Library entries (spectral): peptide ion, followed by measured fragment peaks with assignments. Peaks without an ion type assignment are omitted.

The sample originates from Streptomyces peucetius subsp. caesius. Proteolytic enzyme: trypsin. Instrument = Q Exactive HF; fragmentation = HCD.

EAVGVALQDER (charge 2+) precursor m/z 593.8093
84.045: 14 imm E-H2O
86.097: 35 imm L/I
101.072: 10 imm Q
102.056: 13 a1
112.088: 8 imm R-NH3
129.103: 78 int(VG-CO)
143.118: 20 int(AV-CO)
157.097: 21 int(VG)
171.114: 8 int(AV)
173.092: 43 a2
175.120: 43 y1
183.077: 22 b2-H2O
201.087: 67 b2
228.134: 15 int(AVG)
282.145: 27 b3-H2O
300.158: 7 b3
304.162: 56 y2
339.168: 33 b4-H2O
357.179: 13 b4
419.190: 8 y3
438.238: 9 b5-H2O
547.251: 17 y4
660.331: 39 y5
731.368: 100 y6
830.439: 20 y7
887.460: 88 y8
986.529: 13 y9
Reliability: 99%

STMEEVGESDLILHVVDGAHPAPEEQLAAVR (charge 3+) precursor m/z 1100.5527
259.093: 10 int(EE)
261.091: 18 int(ME)
302.116: 23 b3-H2O
320.127: 9 b3
390.132: 22 int(MEE)
449.171: 12 b4
489.199: 9 int(MEEV)
560.203: 7 b5-H2O
578.211: 13 b5
657.399: 7 y6
723.377: 11 y14 2+
830.432: 8 y16 2+
948.481: 11 y18 2+
1005.031: 7 y19 2+
1012.542: 37 y9
1061.570: 7 y20 2+
1083.583: 10 y10
1118.118: 12 y21 2+
1180.633: 100 y11
1219.138: 10 y23 2+
1312.178: 31 y25 2+
1317.684: 13 y12
1361.717: 10 y26 2+
1445.748: 36 y14
1560.767: 8 y15
1659.822: 11 y16
1758.902: 10 y17
1854.897: 9 b17
Reliability: 99%

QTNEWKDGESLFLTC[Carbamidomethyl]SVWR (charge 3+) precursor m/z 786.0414
173.129: 9 int(SL-CO)
175.119: 27 y1
187.071: 6 int(GE)
197.129: 5 int(LT-H2O)
201.123: 8 int(SL)
212.103: 7 b2-H2O
213.087: 6 b2-NH3
215.140: 4 int(LT)
216.098: 5 int(TN)
226.081: 4 int(NE-H2O)
230.113: 8 b2
233.165: 16 int(LF-CO)
244.093: 9 int(NE)
261.159: 8 int(LF)
262.086: 4 int(TC[Carbamidomethyl])
327.133: 8 b3-NH3
344.172: 10 y2-NH3
361.198: 17 y2
455.189: 14 b4-H2O
456.172: 17 b4-NH3
460.267: 8 y3
473.198: 5 b4
525.759: 4 y8-H2O 2+
547.301: 33 y4
635.795: 4 b11-H2O 2+
641.265: 8 b5-H2O
642.255: 10 b5-NH3
707.330: 50 y5
808.377: 100 y6
885.375: 7 b7-NH3
903.442: 7 y7-H2O
921.461: 68 y7
1050.514: 6 y8-H2O
1068.530: 50 y8
1181.617: 6 y9
1268.634: 9 y10
1569.733: 4 y13
Reliability: 99%

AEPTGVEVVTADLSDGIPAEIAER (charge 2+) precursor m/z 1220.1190
171.113: 3 int(GI)
175.119: 15 y1
181.097: 4 int(PT-H2O)
199.107: 11 int(PT)
201.088: 5 b2
229.119: 3 int(VE)
238.119: 6 int(PTG-H2O)
256.130: 12 int(PTG)
286.141: 4 int(GVE)
298.139: 6 b3
304.162: 4 y2
355.197: 25 int(PTGV)
375.199: 10 y3
385.209: 6 int(GVEV)
411.227: 4 int(IPAE)
484.239: 31 int(PTGVE)
488.285: 14 y4
527.281: 5 a6
537.263: 3 b6-H2O
555.275: 16 b6
583.311: 28 int(PTGVEV)
617.324: 5 y5
684.323: 9 b7
768.386: 5 y7-NH3
783.392: 16 b8
785.416: 100 y7
864.449: 4 b9-H2O
882.456: 6 b9
898.490: 4 y8
955.521: 47 y9
983.493: 3 b10
1070.553: 11 y10
1071.542: 5 y21 2+
1157.582: 23 y11
1270.665: 24 y12
1385.693: 26 y13
1456.727: 23 y14
1557.781: 52 y15
1656.841: 37 y16
1755.916: 15 y17
1867.951: 3 y18-NH3
1884.982: 15 y18
Reliability: 99%